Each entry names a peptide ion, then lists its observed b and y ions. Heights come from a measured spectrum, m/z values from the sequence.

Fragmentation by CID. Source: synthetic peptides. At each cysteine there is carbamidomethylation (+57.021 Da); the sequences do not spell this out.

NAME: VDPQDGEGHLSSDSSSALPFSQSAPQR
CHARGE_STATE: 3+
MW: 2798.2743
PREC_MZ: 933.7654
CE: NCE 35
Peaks
343.683,"1" (y6^2+);
400.230,"6" (y3);
460.733,"1" (y8^2+);
471.267,"5" (y4);
509.259,"19" (y9^2+);
555.241,"2" (b5);
558.299,"8" (y5);
565.801,"5" (y10^2+);
568.254,"1" (b11^2+);
644.836,"2" (y12^2+);
686.358,"7" (y6);
741.305,"5" (b7);
756.316,"2" (b15^2+);
773.390,"10" (y7);
789.381,"3" (y15^2+);
798.326,"4" (b8);
799.832,"5" (b16^2+);
832.897,"7" (y16^2+);
835.350,"27" (b17^2+);
876.413,"3" (y17^2+);
891.892,"88" (b18^2+);
920.458,"4" (y8);
1001.485,"2" (y19^2+);
1013.953,"9" (b20^2+);
1017.511,"100" (y9);
1029.996,"2" (y20^2+);
1048.469,"5" (b10);
1057.469,"5" (b21^2+);
1094.517,"2" (y21^2+);
1121.498,"10" (b22^2+);
1123.028,"10" (y22^2+);
1130.595,"14" (y10);
1135.501,"3" (b11);
1165.014,"6" (b23^2+);
1180.541,"3" (y23^2+);
1200.533,"20" (b24^2+);
1201.632,"5" (y11);
1222.533,"14" (b12);
1249.059,"2" (b25^2+);
1288.664,"2" (y12);
1293.097,"6" (y25^2+);
1313.089,"2" (b26^2+);
1337.560,"1" (b13);
1424.592,"1" (b14);
1782.778,"8" (b18)

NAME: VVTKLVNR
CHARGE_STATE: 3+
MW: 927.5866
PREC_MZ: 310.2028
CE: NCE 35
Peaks
199.144,"23" (b2);
251.161,"2" (y4^2+);
289.162,"3" (y2);
315.208,"2" (y5^2+);
365.732,"100" (y6^2+);
388.230,"3" (y3);
415.266,"65" (y7^2+);
501.314,"7" (y4)

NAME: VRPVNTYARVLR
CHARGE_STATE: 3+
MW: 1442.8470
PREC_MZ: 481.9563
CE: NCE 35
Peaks
175.119,"6" (y1);
256.177,"9" (b2);
288.203,"1" (y2);
307.708,"2" (y5^2+);
334.198,"2" (b6^2+);
387.271,"4" (y3);
452.298,"3" (b4);
496.785,"4" (y8^2+);
529.299,"4" (b9^2+);
546.320,"2" (y9^2+);
566.341,"5" (b5);
578.833,"4" (b10^2+);
594.846,"100" (y10^2+);
635.375,"13" (b11^2+);
667.389,"7" (b6)